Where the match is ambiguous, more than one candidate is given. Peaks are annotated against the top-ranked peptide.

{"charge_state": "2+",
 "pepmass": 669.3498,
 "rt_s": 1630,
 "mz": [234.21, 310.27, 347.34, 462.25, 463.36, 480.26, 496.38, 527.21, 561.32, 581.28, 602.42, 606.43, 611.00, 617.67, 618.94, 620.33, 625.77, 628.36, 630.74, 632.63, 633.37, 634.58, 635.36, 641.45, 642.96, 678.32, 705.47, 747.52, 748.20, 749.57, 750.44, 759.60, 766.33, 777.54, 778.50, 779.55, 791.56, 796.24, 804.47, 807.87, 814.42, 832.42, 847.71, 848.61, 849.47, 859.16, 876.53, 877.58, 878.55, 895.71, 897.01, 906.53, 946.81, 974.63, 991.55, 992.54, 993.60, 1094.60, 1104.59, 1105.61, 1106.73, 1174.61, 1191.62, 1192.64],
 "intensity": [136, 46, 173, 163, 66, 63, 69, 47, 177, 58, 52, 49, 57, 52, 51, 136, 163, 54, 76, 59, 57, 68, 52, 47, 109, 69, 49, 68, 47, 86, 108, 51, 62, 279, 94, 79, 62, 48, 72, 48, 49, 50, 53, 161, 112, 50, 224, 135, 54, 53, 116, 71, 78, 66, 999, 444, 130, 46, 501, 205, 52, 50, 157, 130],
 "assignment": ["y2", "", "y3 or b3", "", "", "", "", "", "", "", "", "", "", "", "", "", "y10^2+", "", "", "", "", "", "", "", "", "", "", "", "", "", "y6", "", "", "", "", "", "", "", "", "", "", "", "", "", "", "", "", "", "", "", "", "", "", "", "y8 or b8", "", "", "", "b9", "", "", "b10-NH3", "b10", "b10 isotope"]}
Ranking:
  SQMLKQM[Oxidation]QLSK, 98%
Monoisotopic mass: 1336.6843 Da
Explained intensity: 33%
Bonds covered: 4 of 10
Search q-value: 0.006
Protein: Solute carrier family 12 member 7 (Slc12a7, Q9WVL3)
Residues: 933-943
Order not fixed by the main ion series: Q2-K5, Q6-L9

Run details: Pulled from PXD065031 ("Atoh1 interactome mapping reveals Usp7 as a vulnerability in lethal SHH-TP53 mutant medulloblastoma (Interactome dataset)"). Origin (species): Mus musculus. Sample details: material: SHH medulloblastoma tumor; health: SHH medulloblastoma; extract: Flag/HA tandem affinity purification, on-bead trypsin digest. The enzyme used for digestion was trypsin. Instrument = LTQ Orbitrap Velos; fragmentation = CID. Fragment masses are of low resolution, good to about 0.5 m/z.